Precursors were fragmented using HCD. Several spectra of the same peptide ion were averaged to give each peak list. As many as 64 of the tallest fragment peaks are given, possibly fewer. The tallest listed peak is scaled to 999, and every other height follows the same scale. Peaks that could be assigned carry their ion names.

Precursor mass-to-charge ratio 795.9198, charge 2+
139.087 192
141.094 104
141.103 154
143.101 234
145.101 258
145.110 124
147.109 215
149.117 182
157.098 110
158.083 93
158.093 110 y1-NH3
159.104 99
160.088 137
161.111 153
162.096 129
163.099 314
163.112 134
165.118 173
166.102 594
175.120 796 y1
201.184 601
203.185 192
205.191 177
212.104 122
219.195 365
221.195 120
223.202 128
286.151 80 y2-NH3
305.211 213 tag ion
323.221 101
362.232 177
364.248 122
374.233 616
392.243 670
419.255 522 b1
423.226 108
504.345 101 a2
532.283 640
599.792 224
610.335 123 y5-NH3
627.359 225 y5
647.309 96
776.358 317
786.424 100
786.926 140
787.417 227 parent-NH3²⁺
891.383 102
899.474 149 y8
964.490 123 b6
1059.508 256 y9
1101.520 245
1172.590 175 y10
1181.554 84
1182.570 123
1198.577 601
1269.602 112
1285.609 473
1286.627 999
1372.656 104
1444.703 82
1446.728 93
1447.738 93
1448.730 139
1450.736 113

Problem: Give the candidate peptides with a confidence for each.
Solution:
1. (itraq8)-NLC(cam)GSQPNLQR (0.99)

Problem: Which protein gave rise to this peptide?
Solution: tRNA-cytidine(32) 2-sulfurtransferase (ttcA, P76055), residues 211 to 221.

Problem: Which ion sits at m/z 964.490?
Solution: The identity of the m/z 964.490 peak is b6: the first 6 residues (NLCGSQ), charge 1+.